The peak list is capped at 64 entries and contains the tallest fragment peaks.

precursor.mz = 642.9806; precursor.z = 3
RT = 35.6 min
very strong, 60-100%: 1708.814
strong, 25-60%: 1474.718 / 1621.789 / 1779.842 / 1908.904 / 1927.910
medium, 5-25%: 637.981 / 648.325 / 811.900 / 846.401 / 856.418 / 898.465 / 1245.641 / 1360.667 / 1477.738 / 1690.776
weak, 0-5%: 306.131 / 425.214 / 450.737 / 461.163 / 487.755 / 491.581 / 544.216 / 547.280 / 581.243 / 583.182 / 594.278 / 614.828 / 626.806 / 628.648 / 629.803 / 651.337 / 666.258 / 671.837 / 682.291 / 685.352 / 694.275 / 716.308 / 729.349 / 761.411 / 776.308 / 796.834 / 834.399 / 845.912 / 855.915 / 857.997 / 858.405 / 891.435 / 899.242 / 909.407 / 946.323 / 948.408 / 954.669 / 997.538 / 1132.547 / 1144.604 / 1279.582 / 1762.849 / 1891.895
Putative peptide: FASFNDTFVHITDLSGR
Match confidence: confident
Lower-ranked matches: -
Mods: none; Formula: C87H127N23O27; Mass error: -3.7 ppm; Explained intensity: 62%; Cleavages seen: 12 of 16; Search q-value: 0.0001; Protein: 40S ribosomal protein S14 (PDIGIT_LOCUS13652, A0A9W4XW87); Position in protein: 34-50; Taxon: Periconia digitata; Observed mass: 1925.920 Da; Specificity: one end was not made by the enzyme
What each peak is:
1708.814	y15
1621.789	y14
1779.842	y16
1474.718	y13
898.465	y8
1360.667	y12
1245.641	y11
648.325	y6
846.401	y15-17(2+)
1144.604	y10
997.538	y9
729.349	y13-17(2+)
845.912	y15-18(2+)
547.280	y5
1762.849	y16-17
761.411	y7
671.837	y12-18(2+)

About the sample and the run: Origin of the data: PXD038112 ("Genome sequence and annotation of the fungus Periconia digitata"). The sample was obtained from Periconia digitata. Experimental condition: strain: Y3 (CNCM I-4278); material: mycelium. Protease used: trypsin. Run on timsTOF Pro.